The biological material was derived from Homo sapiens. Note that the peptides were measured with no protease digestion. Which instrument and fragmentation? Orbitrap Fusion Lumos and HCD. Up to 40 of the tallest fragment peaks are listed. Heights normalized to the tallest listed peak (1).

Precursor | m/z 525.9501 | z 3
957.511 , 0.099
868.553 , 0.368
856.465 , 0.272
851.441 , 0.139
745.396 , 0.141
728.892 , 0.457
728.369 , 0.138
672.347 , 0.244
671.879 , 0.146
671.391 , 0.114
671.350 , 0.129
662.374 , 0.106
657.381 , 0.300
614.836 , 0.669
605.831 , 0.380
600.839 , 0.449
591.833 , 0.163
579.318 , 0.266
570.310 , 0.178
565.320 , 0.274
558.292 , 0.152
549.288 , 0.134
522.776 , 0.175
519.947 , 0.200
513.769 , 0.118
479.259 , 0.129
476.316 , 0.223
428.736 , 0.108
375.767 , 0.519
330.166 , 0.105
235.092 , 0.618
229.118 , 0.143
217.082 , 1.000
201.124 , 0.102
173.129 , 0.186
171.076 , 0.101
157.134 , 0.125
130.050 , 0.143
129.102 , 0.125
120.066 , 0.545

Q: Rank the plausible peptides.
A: IGDRQTGKTSIAIDT - confident

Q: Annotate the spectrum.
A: 120.07 -> y1+ | 173.13 -> SI-CO internal | 201.12 -> SI internal | 217.08 -> y2-H2O+ | 229.12 -> ID internal | 235.09 -> y2+ | 330.17 -> y3-H2O+ | 428.74 -> b8++ | 479.26 -> b9++ | 513.77 -> b10-H2O++ | 519.95 -> precursor-H2O+++ | 522.78 -> b10++ | 579.32 -> b11++ | 605.83 -> b12-H2O++ | 614.84 -> b12++ | 662.37 -> b13-H2O++ | 671.35 -> b6+ | 728.37 -> b7+ | 728.89 -> b14++ | 856.47 -> b8+ | 957.51 -> b9+

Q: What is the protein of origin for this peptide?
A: ATP synthase F(1) complex subunit alpha, mitochondrial (ATP5F1A, P25705), residues 211 to 225.

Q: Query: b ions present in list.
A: b6, b7, b8, b9, b10, b11, b12 and b14.